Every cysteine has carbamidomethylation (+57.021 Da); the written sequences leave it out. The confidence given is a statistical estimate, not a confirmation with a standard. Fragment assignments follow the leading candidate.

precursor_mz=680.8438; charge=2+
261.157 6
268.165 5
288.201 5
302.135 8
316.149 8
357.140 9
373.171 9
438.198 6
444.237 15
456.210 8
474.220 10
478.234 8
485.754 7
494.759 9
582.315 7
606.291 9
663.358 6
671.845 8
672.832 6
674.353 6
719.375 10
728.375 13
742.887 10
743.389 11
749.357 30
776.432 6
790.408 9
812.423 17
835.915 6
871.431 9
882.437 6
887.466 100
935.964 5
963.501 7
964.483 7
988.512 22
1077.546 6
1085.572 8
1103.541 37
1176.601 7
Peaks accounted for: 478.234 -> y4 | 606.291 -> y5 | 719.375 -> y6 | 790.408 -> y7 | 887.466 -> y8 | 444.237 -> y8²⁺ | 988.512 -> y9 | 494.759 -> y9²⁺ | 1103.541 -> y10 | 373.171 -> b4 | 474.220 -> b5 | 485.754 -> y9-H2O²⁺ | 456.210 -> b5-H2O | 671.845 -> precursor-H2O²⁺ | 302.135 -> internal SVD | 316.149 -> internal VDT
Leading candidate: ASVDTPALQEMAK
Match confidence: secure
Modified residues: none; Theoretical neutral mass: 1359.6704 Da; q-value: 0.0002; Precursor neutral mass: 1359.673 Da; Cleavage: one end was not made by the enzyme; Residues the ladder does not order: A1-V3, E10-K13

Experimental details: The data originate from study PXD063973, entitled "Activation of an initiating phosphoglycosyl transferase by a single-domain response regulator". The sample originates from Myxococcus xanthus DK 1622. Sample conditions: strain: DK1622 background; material: cells. The peptides come from proteins digested with trypsin. Fragmentation was carried out by HCD, with Orbitrap Exploris 480 as the instrument.